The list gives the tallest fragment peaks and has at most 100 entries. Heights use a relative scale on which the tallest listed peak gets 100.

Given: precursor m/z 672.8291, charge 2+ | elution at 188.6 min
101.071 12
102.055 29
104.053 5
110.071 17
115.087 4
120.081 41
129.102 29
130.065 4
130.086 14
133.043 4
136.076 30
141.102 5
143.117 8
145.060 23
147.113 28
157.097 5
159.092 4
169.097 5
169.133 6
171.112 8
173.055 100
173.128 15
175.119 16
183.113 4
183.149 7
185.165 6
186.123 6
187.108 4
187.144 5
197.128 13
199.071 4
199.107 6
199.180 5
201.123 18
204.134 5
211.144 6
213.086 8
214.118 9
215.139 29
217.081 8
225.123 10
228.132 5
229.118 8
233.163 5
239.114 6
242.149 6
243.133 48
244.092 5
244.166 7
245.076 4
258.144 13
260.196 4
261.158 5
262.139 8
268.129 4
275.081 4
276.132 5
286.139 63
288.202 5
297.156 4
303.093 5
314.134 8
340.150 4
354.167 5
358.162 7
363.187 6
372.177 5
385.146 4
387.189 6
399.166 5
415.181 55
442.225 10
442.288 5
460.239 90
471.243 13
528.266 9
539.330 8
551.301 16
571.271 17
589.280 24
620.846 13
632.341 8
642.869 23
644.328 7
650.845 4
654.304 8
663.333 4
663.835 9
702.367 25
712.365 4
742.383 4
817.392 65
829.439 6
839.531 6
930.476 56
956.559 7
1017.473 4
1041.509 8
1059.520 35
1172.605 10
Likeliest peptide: [+43.0058]-EIEIDIEPTDK
Assignment confidence: 0.99
Calculated mass: 1343.6456 Da
Bond coverage: 10 of 10
Protein's organism: Homo sapiens
Order not shown by the fragments: none
Assigned peaks: 102.06 is imm. E, 129.10 is y1-H2O, 130.09 is y1-NH3, 145.06 is a1, 147.11 is y1, 171.11 is internal-PT-CO, 173.06 is b1, 199.07 is internal-TD-H2O, 199.11 is internal-PT, 201.12 is internal-ID-CO, 215.14 is internal-IE-CO, 217.08 is internal-TD, 225.12 is internal-IE-H2O, 229.12 is internal-ID, 243.13 is internal-IE, 258.14 is a2, 262.14 is y2, 268.13 is b2-H2O, 286.14 is b2, 314.13 is internal-PTD, 340.15 is internal-EID-H2O, 358.16 is internal-EID, 363.19 is y3, 387.19 is a3, 415.18 is b3, 442.23 is y4-H2O, 460.24 is y4, 471.24 is internal-IEID, 528.27 is b4, 571.27 is y5-H2O, 589.28 is y5, 702.37 is y6, 817.39 is y7, 930.48 is y8, 1041.51 is y9-H2O, 1059.52 is y9, 1172.61 is y10

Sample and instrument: This sample is of Homo sapiens origin. Sample conditions: material: cell line; strain: 59M. The proteins had been digested by trypsin. The experiment used HCD for fragmentation.